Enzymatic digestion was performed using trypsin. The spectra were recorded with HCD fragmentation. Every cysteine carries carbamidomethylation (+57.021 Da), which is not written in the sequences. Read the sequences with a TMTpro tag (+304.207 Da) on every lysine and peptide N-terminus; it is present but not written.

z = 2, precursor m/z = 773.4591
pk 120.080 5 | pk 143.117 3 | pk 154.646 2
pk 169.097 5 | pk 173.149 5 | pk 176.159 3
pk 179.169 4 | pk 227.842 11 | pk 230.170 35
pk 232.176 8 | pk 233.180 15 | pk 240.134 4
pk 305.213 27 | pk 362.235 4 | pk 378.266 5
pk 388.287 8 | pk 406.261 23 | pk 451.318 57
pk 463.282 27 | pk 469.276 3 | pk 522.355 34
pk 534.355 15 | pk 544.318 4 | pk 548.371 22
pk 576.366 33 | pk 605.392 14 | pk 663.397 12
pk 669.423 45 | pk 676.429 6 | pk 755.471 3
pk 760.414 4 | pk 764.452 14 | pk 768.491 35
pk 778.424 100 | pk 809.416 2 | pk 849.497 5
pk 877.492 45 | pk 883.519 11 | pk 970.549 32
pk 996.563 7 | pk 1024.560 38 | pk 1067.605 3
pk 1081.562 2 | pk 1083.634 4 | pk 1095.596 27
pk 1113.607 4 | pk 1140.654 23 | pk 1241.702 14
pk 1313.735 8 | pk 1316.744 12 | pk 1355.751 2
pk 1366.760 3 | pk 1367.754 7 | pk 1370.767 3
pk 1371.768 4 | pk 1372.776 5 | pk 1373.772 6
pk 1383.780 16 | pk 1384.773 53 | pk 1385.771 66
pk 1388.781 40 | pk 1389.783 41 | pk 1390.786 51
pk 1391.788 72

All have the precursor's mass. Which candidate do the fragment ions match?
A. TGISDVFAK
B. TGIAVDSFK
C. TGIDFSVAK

Best fit: A
Looking at matched b and y ions, we get 16 for A, 8 for B and 10 for C.

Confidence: 0.99
Peak identities: b5 778.424 | y1 451.318 | b6 877.492 | y3 669.423 | b7 1024.560 | y4 768.491 | y2 522.355 | b3 576.366 | y6 970.549 | whole tag 305.213 | b2 463.282 | b8 1095.596 | b1 406.261 | y8 1140.654 | a3 548.371 | p-H2O^2 764.452 | b4 663.397 | y5 883.519 | a7 996.563 | immonium F 120.080 | a6 849.497 | a1 378.266 | b5-H2O 760.414 | y7 1083.634 | a8 1067.605